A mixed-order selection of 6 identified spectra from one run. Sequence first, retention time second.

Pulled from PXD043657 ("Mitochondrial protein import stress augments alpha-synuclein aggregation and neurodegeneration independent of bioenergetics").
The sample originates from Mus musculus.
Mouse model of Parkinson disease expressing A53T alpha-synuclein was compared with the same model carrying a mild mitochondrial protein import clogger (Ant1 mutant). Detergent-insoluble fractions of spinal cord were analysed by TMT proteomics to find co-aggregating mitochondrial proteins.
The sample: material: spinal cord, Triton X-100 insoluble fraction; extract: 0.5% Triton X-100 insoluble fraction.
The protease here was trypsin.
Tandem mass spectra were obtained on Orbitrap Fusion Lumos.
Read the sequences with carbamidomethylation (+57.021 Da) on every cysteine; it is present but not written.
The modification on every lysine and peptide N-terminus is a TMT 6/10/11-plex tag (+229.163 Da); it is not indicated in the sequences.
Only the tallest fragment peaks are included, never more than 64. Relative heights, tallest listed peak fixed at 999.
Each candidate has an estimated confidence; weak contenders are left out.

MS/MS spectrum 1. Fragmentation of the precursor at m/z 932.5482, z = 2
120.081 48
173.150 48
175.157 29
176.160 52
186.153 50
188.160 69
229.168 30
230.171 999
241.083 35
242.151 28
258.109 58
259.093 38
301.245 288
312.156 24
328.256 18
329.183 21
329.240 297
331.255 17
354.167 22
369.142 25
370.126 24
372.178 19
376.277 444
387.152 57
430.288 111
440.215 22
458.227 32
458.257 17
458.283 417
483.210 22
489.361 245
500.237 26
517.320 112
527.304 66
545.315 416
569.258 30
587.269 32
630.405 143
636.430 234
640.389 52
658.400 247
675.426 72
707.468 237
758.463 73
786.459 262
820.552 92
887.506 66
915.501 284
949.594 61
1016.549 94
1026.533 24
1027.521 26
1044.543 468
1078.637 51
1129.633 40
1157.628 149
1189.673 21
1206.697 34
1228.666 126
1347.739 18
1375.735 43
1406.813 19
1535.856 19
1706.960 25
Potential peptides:
#1 VESLQEEIAFLK: 99%
Annotation:
y1 376.28
y2 489.36
y3 636.43
y4 707.47
y5 820.55
y6 949.59
y7 1078.64
y8 1206.70
y10 1406.81
y11 1535.86
b1 329.24
b2 458.28
b3 545.32
b4 658.40
b5 786.46
b6 915.50
b7 1044.54
b8 1157.63
b9 1228.67
b10 1375.74
y8-NH3 1189.67
b3-H2O 527.30
b4-H2O 640.39
b7-H2O 1026.53
b7-NH3 1027.52
a1 301.25
a2 430.29
a3 517.32
a4 630.41
a5 758.46
a6 887.51
a7 1016.55
a8 1129.63
a10 1347.74
internal EE-H2O 241.08
internal LQ 242.15
internal QE 258.11
internal EE 259.09
internal SLQ 329.18
internal EEI-H2O 354.17
internal QEE-H2O 369.14
internal EEI 372.18
internal QEE 387.15
internal ESLQ 458.23
internal LQEE 500.24
immonium F 120.08
whole tag 230.17
Retention time: 119.1 min

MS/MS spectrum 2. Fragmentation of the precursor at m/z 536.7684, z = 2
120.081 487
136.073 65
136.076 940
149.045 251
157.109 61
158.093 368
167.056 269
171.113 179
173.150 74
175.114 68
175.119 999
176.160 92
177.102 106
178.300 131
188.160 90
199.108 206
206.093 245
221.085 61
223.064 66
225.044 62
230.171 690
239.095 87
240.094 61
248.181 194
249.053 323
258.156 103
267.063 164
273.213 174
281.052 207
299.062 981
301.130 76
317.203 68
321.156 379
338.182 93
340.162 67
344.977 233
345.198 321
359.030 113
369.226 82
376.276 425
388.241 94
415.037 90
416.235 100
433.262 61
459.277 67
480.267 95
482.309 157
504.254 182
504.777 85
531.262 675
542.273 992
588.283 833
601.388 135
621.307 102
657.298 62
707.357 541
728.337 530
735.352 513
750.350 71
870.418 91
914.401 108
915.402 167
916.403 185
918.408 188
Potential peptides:
#1 DADGFYR: 99%
Annotation:
y1 175.12
y2 338.18
y4 542.27
y5 657.30
y6 728.34
b1 345.20
b2 416.24
b3 531.26
b4 588.28
b5 735.35
y1-H2O 157.11
y1-NH3 158.09
y2-NH3 321.16
a1 317.20
a2 388.24
a5 707.36
immonium F 120.08
immonium Y 136.08
whole tag 230.17
Retention time: 47.0 min

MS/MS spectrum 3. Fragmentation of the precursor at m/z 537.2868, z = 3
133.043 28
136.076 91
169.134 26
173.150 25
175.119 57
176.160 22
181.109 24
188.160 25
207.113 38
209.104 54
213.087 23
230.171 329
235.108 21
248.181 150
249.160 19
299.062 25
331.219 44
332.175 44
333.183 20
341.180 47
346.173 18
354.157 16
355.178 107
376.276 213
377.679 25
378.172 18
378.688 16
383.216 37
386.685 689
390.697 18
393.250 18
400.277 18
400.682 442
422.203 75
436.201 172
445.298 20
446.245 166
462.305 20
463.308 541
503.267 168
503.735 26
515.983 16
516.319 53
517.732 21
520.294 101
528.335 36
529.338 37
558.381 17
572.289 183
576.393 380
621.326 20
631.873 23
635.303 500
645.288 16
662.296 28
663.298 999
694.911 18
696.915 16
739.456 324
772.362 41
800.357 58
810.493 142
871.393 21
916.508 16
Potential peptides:
#1 TDGCHAYLSK: 99%
Annotation:
y1 376.28
y2 463.31
y3 576.39
y4 739.46
y5 810.49
b1 331.22
b2 446.25
b3 503.27
b4 663.30
b5 800.36
b5^2 400.68
b6 871.39
b6^2 436.20
b7^2 517.73
y2-H2O 445.30
y3-H2O 558.38
b4-H2O 645.29
a4 635.30
a5 772.36
internal HA-CO 181.11
internal AY-CO 207.11
internal HA 209.10
internal AY 235.11
immonium C(cam) 133.04
immonium Y 136.08
whole tag 230.17
Retention time: 49.9 min

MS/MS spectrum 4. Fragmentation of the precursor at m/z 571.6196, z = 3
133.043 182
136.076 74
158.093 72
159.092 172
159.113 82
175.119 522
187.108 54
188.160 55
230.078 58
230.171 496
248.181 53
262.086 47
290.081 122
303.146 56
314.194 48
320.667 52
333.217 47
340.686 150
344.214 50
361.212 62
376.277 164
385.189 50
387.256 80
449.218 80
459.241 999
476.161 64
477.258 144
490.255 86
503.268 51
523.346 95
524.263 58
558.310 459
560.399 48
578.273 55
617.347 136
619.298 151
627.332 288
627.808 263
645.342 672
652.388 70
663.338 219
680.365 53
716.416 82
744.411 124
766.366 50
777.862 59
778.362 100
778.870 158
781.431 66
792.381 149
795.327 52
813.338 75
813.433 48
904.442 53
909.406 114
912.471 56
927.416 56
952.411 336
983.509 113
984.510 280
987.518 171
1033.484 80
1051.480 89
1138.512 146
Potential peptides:
#1 GGDVSVCEWYRR: 99%
Annotation:
y1 175.12
y4 680.37
y4^2 340.69
y8^2 578.27
y9^2 627.81
b2 344.21
b3 459.24
b4 558.31
b5 645.34
b6 744.41
b7 904.44
b8 1033.48
y1-NH3 158.09
y2-NH3 314.19
y3-NH3 477.26
y4-NH3 663.34
y5-NH3 792.38
y6-NH3 952.41
y7-NH3 1051.48
y8-NH3 1138.51
y9-NH3^2 619.30
b5-H2O 627.33
a5 617.35
a6 716.42
internal VS-CO 159.11
internal VS 187.11
internal CE-CO 262.09
internal CE 290.08
internal CEW 476.16
immonium C(cam) 133.04
immonium Y 136.08
immonium W 159.09
whole tag 230.17
Retention time: 72.2 min

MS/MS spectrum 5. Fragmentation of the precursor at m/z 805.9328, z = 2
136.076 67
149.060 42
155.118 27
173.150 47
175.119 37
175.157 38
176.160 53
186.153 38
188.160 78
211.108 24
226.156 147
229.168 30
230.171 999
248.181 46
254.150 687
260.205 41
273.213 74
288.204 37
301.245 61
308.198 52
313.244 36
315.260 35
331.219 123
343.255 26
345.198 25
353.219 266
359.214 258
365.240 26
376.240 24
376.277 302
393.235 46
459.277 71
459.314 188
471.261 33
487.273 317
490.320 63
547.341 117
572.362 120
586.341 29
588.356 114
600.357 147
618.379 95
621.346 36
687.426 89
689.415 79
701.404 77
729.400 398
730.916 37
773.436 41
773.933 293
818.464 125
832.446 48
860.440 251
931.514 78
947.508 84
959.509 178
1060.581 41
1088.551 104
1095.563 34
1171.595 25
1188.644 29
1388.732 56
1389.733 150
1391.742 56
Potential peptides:
#1 EQLEMVEM(ox)K: 99%
Annotation:
y1 376.28
b1 359.21
b2 487.27
b3 600.36
b4 729.40
b5 860.44
b6 959.51
b7 1088.55
y2-CH4SO 459.31
y3-CH4SO 588.36
y4-CH4SO 687.43
y5-CH4SO 818.46
y6-CH4SO 947.51
b8-CH4SO 1171.60
a1 331.22
a2 459.28
a3 572.36
a4 701.40
a5 832.45
a6 931.51
parent-CH4SO^2 773.93
whole tag 230.17
Retention time: 80.7 min

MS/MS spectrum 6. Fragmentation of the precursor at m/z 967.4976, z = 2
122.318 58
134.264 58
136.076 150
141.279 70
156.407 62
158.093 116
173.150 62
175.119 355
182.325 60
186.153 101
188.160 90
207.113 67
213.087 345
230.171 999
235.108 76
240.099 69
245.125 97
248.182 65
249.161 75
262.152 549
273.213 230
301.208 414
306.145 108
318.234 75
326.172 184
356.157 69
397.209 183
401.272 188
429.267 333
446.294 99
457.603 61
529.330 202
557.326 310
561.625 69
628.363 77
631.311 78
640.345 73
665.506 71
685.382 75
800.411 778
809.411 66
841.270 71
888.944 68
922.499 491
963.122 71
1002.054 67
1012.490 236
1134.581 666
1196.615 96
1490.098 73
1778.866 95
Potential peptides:
#1 AQQAGDPDLAAYLESR: 99%
Annotation:
y1 175.12
y2 262.15
y7 809.41
y8 922.50
y10 1134.58
b1 301.21
b2 429.27
b3 557.33
b4 628.36
b5 685.38
b6 800.41
b8 1012.49
b10 1196.62
y1-NH3 158.09
y2-NH3 245.13
a1 273.21
a2 401.27
a3 529.33
internal AY-CO 207.11
internal DP 213.09
internal AY 235.11
internal AAY 306.15
internal PDL 326.17
internal PDLA 397.21
internal PDLAAY 631.31
immonium Y 136.08
whole tag 230.17
Retention time: 95.4 min